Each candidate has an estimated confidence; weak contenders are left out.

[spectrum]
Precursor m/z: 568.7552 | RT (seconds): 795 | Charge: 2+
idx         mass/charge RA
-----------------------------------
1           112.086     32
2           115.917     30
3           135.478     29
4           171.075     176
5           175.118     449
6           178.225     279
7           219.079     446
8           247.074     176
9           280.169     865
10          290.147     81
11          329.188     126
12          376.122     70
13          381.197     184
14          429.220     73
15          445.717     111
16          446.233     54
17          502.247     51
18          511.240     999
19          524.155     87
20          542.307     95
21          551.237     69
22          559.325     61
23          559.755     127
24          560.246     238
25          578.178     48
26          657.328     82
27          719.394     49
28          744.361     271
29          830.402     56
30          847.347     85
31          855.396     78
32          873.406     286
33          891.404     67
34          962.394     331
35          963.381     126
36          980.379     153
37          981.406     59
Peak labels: 112.086: imm R-NH3, 175.118: y1, 219.079: a2, 247.074: b2, 280.169: y4++, 290.147: y2, 376.122: b3, 381.197: y6++, 429.220: y3-NH3, 445.717: y7++, 511.240: y8++, 542.307: y4-NH3, 559.325: y4, 559.755: p-H2O++, 560.246: p-NH3++, 578.178: b5, 657.328: y5-NH3, 744.361: y6-NH3, 847.347: b7, 873.406: y7-NH3, 962.394: b8
Best match: DMESDLRDR
Posterior probability: 99%
Formula: C43H73N15O19S
Theoretical neutral mass: 1135.4928 Da
Matched intensity: 77%
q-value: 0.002
Protein: Uncharacterized protein (I4F81_000844, A0ACC3BJY2)
Neutral mass: 1135.496 Da
Residues the ladder does not order: S4-D5, L6-R7

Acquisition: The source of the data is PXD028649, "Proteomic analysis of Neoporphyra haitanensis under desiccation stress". The sample was obtained from Pyropia haitanensis. Sample details: material: thalli; treatment: desiccation to 5% relative water content. Cleavage enzyme: trypsin. Run on Orbitrap Fusion Lumos, fragmented with HCD.